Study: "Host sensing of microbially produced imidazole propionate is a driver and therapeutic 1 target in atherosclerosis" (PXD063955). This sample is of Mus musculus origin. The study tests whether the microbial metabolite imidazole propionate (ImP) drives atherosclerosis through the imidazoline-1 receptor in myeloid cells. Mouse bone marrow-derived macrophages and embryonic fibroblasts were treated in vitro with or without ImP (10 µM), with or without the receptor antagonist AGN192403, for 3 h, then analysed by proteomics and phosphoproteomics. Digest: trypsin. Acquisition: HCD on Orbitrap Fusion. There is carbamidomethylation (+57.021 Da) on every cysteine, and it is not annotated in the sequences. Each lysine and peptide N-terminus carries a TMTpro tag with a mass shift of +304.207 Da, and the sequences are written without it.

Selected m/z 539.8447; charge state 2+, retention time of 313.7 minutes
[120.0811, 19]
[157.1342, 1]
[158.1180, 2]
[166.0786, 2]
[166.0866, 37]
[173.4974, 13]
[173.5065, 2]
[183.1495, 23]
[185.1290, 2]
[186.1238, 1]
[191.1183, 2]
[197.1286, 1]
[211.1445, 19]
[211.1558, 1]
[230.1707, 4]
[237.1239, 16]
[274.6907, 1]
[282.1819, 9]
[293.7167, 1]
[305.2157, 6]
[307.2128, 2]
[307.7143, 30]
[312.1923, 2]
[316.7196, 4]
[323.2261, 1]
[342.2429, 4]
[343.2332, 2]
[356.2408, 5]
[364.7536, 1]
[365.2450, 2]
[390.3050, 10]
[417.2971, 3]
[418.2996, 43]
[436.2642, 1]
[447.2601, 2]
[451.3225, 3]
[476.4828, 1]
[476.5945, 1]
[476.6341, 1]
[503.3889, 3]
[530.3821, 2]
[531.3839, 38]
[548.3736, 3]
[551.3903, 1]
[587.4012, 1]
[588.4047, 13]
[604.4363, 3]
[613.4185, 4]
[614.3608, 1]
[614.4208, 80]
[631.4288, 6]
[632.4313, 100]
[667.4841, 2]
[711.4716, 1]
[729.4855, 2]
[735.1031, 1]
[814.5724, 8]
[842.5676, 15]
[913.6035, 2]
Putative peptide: LLGVLM[Oxidation]L
Est. probability: 75%
Observed mass: 1077.675 Da
Marked peaks: 305.22 is intact tag | 390.31 is a(1) | 418.30 is b(1) | 503.39 is a(2) | 531.38 is b(2) | 588.40 is b(3)